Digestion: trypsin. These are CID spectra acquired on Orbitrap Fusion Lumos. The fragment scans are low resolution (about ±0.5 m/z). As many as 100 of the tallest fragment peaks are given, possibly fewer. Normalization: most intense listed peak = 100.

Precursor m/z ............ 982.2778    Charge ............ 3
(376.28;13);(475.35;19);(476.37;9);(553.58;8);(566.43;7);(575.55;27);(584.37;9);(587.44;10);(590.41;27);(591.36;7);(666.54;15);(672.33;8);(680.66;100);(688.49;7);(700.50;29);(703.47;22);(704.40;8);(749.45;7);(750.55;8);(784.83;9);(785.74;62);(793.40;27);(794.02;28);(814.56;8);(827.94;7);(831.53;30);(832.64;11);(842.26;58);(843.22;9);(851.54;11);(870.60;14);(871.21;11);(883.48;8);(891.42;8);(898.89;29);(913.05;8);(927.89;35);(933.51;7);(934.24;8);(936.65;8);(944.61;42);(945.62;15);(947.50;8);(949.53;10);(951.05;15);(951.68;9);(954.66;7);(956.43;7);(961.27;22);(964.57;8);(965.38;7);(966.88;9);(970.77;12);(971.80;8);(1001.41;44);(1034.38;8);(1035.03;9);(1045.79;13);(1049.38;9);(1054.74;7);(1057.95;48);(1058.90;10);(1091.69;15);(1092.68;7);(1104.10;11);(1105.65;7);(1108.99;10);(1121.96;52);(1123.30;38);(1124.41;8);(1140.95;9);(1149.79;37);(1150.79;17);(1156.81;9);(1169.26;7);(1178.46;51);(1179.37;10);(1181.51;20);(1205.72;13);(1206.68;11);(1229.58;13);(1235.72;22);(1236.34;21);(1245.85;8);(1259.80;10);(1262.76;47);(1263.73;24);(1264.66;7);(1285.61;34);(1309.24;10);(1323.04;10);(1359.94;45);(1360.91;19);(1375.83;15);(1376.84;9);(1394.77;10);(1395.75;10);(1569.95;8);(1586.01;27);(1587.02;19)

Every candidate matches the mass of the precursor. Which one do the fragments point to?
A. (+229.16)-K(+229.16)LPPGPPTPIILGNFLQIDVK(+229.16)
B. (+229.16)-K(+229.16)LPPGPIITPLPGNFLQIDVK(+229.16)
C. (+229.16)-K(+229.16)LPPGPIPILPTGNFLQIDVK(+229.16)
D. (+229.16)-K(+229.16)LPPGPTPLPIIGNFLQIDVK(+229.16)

Option D. The counts of b and y ions that match are 30 for A, 33 for B, 25 for C and 36 for D.

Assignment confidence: 0.99
Ions assigned: {"b9(2+)": 680.66, "b11(2+)": 785.74, "b12(2+)": 842.26, "b17(2+)": 1121.96, "b18(2+)": 1178.46, "b16(2+)": 1057.95, "y9": 1262.76, "b9": 1359.94, "b15(2+)": 1001.41, "y6": 944.61, "y19(2+)": 1123.30, "b7": 1149.79, "b14(2+)": 927.89, "b20(2+)": 1285.61, "y5": 831.53, "y14(2+)": 898.89, "b2": 700.50, "y3": 590.41, "y12": 1586.01, "y12(2+)": 793.40, "b7(2+)": 575.55, "y9 isotope": 1263.73, "b19(2+)": 1235.72, "y4": 703.47, "y2": 475.35, "y12 isotope": 1587.02, "b9 isotope": 1360.91, "b7 isotope": 1150.79, "y7": 1091.69, "y6 isotope": 945.62, "y10": 1375.83, "b13(2+)": 870.60, "y1": 376.28, "y8": 1205.72, "y5 isotope": 832.64, "y8 isotope": 1206.68, "b1": 587.44, "y10 isotope": 1376.84, "b5": 951.68, "b11": 1569.95, "y5-17": 814.56, "y4 isotope": 704.40, "y7 isotope": 1092.68, "y3 isotope": 591.36, "y10(2+)": 688.49, "b18-18(2+)": 1169.26}